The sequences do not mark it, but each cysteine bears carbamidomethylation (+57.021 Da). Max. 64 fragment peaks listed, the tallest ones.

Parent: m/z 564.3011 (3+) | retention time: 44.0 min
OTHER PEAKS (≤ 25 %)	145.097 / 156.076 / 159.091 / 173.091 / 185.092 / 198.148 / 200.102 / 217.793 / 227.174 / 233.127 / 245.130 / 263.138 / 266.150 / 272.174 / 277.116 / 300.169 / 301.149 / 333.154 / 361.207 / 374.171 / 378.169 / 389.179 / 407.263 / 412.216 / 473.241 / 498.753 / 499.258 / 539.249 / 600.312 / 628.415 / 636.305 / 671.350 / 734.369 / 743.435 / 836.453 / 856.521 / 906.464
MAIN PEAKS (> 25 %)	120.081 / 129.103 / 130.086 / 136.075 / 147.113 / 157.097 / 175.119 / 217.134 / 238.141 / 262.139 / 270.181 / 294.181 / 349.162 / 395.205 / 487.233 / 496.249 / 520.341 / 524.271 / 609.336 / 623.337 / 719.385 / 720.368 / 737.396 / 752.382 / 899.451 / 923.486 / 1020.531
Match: TAQWIAPSVQLTGYR
How sure: 99%
Competing matches: none in contention
PTMs: none | Formula: C77H119N21O22 | Calculated mass: 1689.8839 Da | Error: -1.4 ppm | Bonds covered: 12 of 14 | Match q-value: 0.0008 | Neutral mass: 1689.881 Da | Specificity: one end was not made by the enzyme
Fragment ions: imm. Y = 136.075, a2 = 145.097, imm. W = 159.091, b2 = 173.091, y1 = 175.119, b3 = 301.149, y3 = 395.205, PSVQ internal = 412.216, b4 = 487.233, y4 = 496.249, b5 = 600.312, y5 = 609.336, b6 = 671.350, y6-H2O = 719.385, y6-NH3 = 720.368, y6 = 737.396, y7 = 836.453, y8-NH3 = 906.464, y8 = 923.486, y9 = 1020.531

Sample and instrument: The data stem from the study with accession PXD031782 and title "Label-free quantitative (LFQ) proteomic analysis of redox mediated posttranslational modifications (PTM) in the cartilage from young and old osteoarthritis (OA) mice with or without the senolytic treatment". The sample comes from Mus musculus. The sample: strain: C57BL/6; material: knee joint cartilage; health: osteoarthritis (anterior cruciate ligament transection). Protein cleavage by trypsin. Acquisition was done on Q Exactive HF.